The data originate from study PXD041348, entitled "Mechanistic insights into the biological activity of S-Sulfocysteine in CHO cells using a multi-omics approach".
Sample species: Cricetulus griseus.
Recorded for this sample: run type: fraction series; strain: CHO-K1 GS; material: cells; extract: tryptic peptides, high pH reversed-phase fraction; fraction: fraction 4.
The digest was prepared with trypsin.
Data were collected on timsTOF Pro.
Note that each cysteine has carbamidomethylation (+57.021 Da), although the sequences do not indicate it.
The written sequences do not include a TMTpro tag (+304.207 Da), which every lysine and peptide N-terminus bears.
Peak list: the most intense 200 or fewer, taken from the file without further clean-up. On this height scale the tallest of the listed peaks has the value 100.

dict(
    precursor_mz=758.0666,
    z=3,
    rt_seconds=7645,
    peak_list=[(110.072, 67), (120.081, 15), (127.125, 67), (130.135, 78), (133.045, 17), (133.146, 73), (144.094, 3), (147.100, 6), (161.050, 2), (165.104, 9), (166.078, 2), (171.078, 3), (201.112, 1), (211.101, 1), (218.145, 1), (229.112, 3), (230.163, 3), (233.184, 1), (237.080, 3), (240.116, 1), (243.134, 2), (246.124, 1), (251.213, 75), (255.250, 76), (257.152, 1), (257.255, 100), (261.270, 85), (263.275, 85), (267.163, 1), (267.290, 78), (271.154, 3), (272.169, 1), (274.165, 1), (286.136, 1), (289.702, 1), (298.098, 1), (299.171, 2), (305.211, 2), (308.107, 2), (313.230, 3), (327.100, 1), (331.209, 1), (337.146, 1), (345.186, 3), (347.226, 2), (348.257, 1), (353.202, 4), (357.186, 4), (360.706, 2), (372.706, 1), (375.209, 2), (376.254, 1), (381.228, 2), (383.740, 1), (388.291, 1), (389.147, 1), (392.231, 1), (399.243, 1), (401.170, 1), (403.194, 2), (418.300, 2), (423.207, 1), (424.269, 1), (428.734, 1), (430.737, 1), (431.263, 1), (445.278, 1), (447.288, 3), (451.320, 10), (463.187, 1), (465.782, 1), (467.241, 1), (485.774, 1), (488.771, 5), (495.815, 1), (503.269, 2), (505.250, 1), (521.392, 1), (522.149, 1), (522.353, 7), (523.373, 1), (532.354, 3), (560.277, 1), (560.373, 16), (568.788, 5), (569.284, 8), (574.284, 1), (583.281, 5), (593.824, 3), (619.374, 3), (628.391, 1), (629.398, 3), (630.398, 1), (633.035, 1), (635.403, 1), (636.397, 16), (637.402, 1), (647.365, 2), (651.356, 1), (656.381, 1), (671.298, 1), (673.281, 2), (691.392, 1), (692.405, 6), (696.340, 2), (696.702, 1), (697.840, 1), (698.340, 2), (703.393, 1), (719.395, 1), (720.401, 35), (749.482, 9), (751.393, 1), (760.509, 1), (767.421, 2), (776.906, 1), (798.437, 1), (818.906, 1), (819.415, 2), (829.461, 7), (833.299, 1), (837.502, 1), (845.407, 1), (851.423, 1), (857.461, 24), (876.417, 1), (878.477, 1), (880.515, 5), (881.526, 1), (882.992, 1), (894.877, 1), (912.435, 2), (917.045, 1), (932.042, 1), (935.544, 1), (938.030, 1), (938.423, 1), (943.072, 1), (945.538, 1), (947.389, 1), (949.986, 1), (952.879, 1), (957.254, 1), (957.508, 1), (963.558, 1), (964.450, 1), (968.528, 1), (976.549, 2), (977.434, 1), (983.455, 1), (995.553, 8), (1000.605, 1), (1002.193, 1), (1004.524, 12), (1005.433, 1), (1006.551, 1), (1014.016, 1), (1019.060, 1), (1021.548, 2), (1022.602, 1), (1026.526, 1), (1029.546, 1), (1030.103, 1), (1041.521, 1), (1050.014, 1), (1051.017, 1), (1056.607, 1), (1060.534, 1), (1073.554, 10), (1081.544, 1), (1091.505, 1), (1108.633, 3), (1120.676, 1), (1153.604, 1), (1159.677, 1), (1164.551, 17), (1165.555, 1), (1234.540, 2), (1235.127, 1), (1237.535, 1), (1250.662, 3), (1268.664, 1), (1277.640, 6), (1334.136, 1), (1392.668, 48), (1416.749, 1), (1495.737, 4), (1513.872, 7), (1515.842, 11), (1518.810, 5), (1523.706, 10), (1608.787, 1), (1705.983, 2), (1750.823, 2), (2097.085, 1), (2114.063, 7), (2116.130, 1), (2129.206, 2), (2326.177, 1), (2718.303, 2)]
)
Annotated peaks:
451.320 → y1
522.353 → y2
636.397 → y3
749.482 → y4
880.515 → y5
995.553 → y6
1108.633 → y7
1268.664 → y8
776.906 → y10²⁺
376.254 → b1
447.288 → b2
560.373 → b3
720.401 → b4
857.461 → b5
1004.524 → b6
1164.551 → b7
1277.640 → b8
1392.668 → b9
1523.706 → b10
818.906 → b11²⁺
1750.823 → b12
619.374 → y3-NH3
1250.662 → y8-H2O
348.257 → a1
692.405 → a4
829.461 → a5
299.171 → int LNA
389.147 → int CID
110.072 → immonium H
120.081 → immonium F
305.211 → whole tag
127.125 → tag reporter
130.135 → tag reporter
133.146 → tag reporter
637.402 → y3 13C
819.415 → b11²⁺ 13C
881.526 → y5 13C
1165.555 → b7 13C
Match: AALCHFCIDMLNAK
Confidence in the match: 99%
Modified residues: only the fixed ones
Formula: C87[13C]14H164N22[15N]4O26S3
Calculated mass: 2271.1823 Da
Error: -1.9 ppm
Bonds covered: 13 of 13
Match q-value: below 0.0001
Order taken from the database: none